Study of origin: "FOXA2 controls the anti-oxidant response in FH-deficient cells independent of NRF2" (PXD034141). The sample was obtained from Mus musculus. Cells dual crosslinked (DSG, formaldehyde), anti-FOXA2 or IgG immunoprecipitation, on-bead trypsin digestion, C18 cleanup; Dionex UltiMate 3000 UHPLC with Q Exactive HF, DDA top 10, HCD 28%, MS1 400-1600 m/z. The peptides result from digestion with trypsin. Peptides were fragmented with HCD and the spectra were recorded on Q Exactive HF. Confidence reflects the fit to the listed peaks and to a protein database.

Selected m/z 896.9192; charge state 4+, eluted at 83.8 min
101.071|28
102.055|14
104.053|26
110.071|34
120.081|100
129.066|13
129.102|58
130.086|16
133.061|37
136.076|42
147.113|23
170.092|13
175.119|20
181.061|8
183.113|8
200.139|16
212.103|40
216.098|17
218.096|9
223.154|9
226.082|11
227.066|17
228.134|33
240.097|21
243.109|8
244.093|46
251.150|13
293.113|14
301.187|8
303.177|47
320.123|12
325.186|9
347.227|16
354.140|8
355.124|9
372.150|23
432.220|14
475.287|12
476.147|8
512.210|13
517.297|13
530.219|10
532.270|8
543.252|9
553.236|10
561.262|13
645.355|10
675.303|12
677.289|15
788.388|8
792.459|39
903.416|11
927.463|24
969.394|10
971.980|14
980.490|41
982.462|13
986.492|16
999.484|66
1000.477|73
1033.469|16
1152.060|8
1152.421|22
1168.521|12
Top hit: ADAQQNKFN(+0.98)KDQQSAFYEILNMPNLNEEQR, 10% or ADAQQNKFNKDQQSAFYEILNMPN(+0.98)LNEEQR, 10% or ADAQQN(+0.98)KFNKDQQSAFYEILNMPNLNEEQR, 10% or ADAQQNKFNKDQQSAFYEILN(+0.98)MPNLNEEQR, 10%
Neutral mass: 3583.648 Da
Annotated peaks, taking the likeliest candidate: 120.081: imm. F, 999.484: y8, 303.177: y2, 136.076: imm. Y, 101.071: imm. Q, 104.053: imm. M, 372.150: internal DQQ, 240.097: b3-H2O, 175.119: y1, 102.055: imm. E, 432.220: y3, 561.262: y4, 982.462: y8-NH3, 675.303: y5, 325.186: internal PNL, 543.252: y4-H2O, 788.388: y6